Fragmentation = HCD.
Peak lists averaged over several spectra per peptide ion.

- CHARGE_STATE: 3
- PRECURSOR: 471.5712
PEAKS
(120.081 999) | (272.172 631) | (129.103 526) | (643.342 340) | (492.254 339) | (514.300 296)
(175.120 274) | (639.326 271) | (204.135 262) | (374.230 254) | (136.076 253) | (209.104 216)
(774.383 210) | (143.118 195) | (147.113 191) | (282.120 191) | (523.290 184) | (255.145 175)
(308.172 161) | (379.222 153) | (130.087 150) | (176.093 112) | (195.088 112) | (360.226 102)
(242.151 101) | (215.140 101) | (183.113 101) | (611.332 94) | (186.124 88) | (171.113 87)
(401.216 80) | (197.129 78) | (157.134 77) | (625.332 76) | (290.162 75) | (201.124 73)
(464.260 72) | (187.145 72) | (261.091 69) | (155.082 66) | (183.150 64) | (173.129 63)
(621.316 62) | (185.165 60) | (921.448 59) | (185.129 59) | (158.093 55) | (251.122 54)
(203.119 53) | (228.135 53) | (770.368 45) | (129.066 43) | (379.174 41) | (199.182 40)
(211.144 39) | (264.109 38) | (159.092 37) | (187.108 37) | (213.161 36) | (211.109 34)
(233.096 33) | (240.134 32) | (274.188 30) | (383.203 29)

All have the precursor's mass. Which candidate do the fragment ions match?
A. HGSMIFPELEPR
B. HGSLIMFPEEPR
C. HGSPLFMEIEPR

Choose C, HGSPLFMEIEPR. How many b and y ions match? 8 for A, 7 for B and 13 for C.

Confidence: very strong, 99%
Marked peaks: 120.081 = imm. F, 158.093 = y1-NH3, 175.120 = y1, 183.150 = internal PL-CO, 195.088 = b2, 211.144 = internal PL, 233.096 = internal ME-CO, 255.145 = y2-NH3, 261.091 = internal ME, 264.109 = b3-H2O, 272.172 = y2, 282.120 = b3, 379.174 = b4, 383.203 = y3-H2O, 401.216 = y3, 464.260 = a5, 492.254 = b5, 514.300 = y4, 611.332 = a6, 621.316 = b6-H2O, 625.332 = y5-H2O, 639.326 = b6, 643.342 = y5, 770.368 = b7, 774.383 = y6, 921.448 = y7